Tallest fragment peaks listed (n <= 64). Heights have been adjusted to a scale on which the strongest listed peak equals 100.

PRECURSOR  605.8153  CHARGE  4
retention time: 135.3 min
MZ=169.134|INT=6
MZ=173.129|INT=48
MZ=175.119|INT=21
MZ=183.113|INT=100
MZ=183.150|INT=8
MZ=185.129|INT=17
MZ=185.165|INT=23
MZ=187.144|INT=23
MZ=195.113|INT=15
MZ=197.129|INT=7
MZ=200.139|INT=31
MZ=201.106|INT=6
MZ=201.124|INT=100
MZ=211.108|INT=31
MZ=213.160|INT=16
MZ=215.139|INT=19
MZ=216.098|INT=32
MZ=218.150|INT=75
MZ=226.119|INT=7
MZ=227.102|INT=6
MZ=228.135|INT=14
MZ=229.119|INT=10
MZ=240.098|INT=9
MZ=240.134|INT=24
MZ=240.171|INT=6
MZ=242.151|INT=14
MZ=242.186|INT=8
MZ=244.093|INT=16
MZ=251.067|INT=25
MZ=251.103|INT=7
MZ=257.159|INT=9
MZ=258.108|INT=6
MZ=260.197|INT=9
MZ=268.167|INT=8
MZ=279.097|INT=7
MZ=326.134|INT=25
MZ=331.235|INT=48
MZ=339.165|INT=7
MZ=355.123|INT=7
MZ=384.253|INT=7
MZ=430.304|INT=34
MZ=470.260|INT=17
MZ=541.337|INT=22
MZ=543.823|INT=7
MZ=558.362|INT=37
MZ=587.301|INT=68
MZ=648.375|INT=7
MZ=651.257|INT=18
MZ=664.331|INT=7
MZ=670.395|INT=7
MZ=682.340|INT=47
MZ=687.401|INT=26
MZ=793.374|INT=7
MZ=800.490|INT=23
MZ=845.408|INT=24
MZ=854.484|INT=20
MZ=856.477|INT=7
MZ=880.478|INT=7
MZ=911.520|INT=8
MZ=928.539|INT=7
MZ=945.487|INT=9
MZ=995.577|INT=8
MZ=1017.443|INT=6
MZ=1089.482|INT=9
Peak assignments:
* 218.150 = y2
* 331.235 = y3
* 430.304 = y4
* 558.362 = y5
* 687.401 = y6
* 800.490 = y7
* 928.539 = y8
* 229.119 = b2
* 200.139 = y2-H2O
* 541.337 = y5-NH3
* 911.520 = y8-NH3
* 648.375 = y11-NH3^2
* 211.108 = b2-H2O
* 326.134 = b3-H2O
* 682.340 = b6-H2O
* 845.408 = b7-H2O
* 1089.482 = b9-H2O
* 201.124 = a2
* 185.129 = int(IA)
* 185.165 = int(VI-CO)
* 213.160 = int(VI)
* 216.098 = int(DQ-CO)
* 228.135 = int(QV)
* 240.098 = int(EQ-H2O)
* 242.151 = int(QL)
* 242.186 = int(LK)
* 244.093 = int(DQ)
* 251.103 = int(DY-CO)
* 257.159 = int(QK)
* 258.108 = int(EQ)
* 279.097 = int(DY)
* 470.260 = int(LEQV)
Sequence: EVDLKDYEDQQKQLEQVIAK with an M+1 precursor
Match confidence: good
PTMs: none
Chemical formula: C105H171N27O38
Theoretical neutral mass: 2418.2278 Da
Backbone bonds with an ion: 8 of 19
From protein: Fibrinogen alpha chain (FGA, P02671)
Species: Homo sapiens
Neutral mass: 2419.232 Da (M+1 peak)
Stretches of unproven order: E1-V2, D3-K12, A19-K20

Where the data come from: Organism: Homo sapiens. Sample conditions: material: colon mucosa biopsy; clinical group: rheumatoid arthritis, gastrointestinal healthy; method: label-free LC-MS/MS, Q Exactive Plus, positive DDA. The sample was digested using trypsin. Method used for fragmentation: HCD.